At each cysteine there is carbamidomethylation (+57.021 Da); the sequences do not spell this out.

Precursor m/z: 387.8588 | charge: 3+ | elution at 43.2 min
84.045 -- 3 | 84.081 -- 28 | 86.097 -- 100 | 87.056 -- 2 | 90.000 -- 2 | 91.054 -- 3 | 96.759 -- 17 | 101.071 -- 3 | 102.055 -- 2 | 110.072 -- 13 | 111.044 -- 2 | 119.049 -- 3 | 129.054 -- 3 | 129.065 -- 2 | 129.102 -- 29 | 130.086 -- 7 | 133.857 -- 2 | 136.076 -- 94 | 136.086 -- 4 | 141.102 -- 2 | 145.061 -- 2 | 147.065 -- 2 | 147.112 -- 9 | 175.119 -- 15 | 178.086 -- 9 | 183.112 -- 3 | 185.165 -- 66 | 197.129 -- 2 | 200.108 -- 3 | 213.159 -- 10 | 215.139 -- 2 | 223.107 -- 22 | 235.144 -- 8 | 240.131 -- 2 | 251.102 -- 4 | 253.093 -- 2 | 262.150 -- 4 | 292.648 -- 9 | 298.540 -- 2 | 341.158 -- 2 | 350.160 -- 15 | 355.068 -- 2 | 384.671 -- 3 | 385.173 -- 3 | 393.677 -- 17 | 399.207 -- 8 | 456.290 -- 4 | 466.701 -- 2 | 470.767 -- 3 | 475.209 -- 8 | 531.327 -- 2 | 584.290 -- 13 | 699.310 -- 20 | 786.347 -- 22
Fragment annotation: 175.119 [y(1) +R], 262.150 [y(2) +S], 399.207 [y(3) +H], 200.108 [y(3)^2], 584.290 [y(5) +GQ], 292.648 [y(5)^2], 699.310 [y(6) +N[+0.9840]], 350.160 [y(6)^2], 786.347 [y(7) +S], 393.677 [y(7)^2], 475.209 [y(8)^2 +Y], 213.159 [b(2) +LV], 341.158 [y(6)-H2O^2], 384.671 [y(7)-H2O^2], 185.165 [a(2)], 223.107 [internal YS-CO], 251.102 [internal YS], 84.045 [Q-NH3 immonium], 86.097 [L/I immonium], 101.071 [Q immonium], 110.072 [H immonium], 136.076 [Y immonium]
Peptide: LVYSN[+0.9840]GQHSR
Chance of being right: 0.99
Alternative assignments: -
Calculated mass: 1160.5574 Da | Error: -2.5 ppm | Protein: Cytosol aminopeptidase domain-containing protein (TRIADDRAFT_37059, B3RJ17) | Residues: 11-20

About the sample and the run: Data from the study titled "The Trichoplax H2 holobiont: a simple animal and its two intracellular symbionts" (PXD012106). Biological source: Trichoplax sp. H2. Experimental condition: material: whole animals. Digested with trypsin. Instrument: Q Exactive (fragmentation by HCD).